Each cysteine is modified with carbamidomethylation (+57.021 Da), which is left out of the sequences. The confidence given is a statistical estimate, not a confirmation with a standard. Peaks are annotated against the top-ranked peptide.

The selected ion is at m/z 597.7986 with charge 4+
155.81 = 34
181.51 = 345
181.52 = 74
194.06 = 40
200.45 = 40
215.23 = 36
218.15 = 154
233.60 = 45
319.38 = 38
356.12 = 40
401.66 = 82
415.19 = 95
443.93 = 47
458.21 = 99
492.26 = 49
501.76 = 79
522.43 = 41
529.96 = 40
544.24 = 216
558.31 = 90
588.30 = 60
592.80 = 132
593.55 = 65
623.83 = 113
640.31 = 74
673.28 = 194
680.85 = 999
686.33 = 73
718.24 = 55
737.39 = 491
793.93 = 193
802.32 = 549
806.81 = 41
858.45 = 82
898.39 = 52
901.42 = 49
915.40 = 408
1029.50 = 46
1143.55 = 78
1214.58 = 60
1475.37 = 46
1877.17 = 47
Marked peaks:
218.15 → y2+ +AK
501.76 → y8++
558.31 → y9++ +L
623.83 → y10++ +M
680.85 → y11++ +N
737.39 → y12++ +I
793.93 → y13++ +L
858.45 → y14++ +E
415.19 → b3+ +REE
544.24 → b4+ +E
673.28 → b5+ +E
802.32 → b6+ +E
401.66 → b6++
915.40 → b7+ +L
458.21 → b7++
Assignment: REEEEELINMLRQEELEAK
Confidence: firm
Mods: none | Elemental formula: C99H166N28O38S | Monoisotopic mass: 2387.1639 Da | Bonds covered: 10 of 18 | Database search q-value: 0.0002 | Protein match: Meiosis-specific nuclear structural protein 1 (CHLRE_17g737100v5, A0A2K3CRG7) | Protein positions: 324-342 | Protein's organism: Chlamydomonas reinhardtii | Precursor neutral mass: 2387.165 Da

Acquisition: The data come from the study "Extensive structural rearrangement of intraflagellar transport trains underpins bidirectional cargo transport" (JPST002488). The sample analysed here came from Chlamydomonas reinhardtii. Experimental condition: strain: CC-4422 (dhc1b-3, mt+); genotype: dhc1b-3 temperature-sensitive dynein-2 heavy chain mutant; material: cilia; treatment: 34 °C for 10 hours, in situ DSSO cross-linking; medium: Tris-acetate-phosphate (TAP); extract: DSSO cross-linked peptides, size exclusion chromatography fraction; fraction: SEC C4. Protease used: trypsin. Acquisition was done on Orbitrap Eclipse.